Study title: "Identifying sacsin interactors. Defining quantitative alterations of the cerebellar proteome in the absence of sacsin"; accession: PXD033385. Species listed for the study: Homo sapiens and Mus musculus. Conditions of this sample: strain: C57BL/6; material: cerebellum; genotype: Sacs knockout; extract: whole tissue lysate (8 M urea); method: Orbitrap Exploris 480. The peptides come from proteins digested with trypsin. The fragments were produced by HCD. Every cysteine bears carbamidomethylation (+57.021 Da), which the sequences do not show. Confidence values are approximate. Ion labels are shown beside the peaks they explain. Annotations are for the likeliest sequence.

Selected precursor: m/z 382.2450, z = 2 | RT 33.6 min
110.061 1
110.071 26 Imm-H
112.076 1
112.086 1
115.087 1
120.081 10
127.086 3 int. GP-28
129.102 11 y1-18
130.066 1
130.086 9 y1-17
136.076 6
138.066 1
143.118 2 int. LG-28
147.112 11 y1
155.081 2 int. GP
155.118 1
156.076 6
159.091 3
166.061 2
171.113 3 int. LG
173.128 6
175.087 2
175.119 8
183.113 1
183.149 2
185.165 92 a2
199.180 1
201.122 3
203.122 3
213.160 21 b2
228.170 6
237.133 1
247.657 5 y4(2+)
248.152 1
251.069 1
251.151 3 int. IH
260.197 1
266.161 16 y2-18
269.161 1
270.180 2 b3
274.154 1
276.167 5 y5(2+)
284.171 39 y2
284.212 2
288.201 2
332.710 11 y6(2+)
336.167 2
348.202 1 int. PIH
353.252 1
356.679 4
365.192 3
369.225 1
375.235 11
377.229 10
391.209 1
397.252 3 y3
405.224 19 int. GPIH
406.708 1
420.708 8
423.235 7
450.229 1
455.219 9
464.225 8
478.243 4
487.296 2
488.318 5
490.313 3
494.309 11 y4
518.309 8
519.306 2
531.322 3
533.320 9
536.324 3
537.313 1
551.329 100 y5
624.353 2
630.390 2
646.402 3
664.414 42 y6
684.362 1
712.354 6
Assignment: VLGPIHK
Confidence: very strong, 99%
Lower-ranked matches: none
Molecular formula: C36H62N10O8
Monoisotopic mass: 762.4752 Da
Error: +0.3 ppm
Explained intensity: 68%
Observed mass: 762.475 Da
Order not fixed by the main ion series: none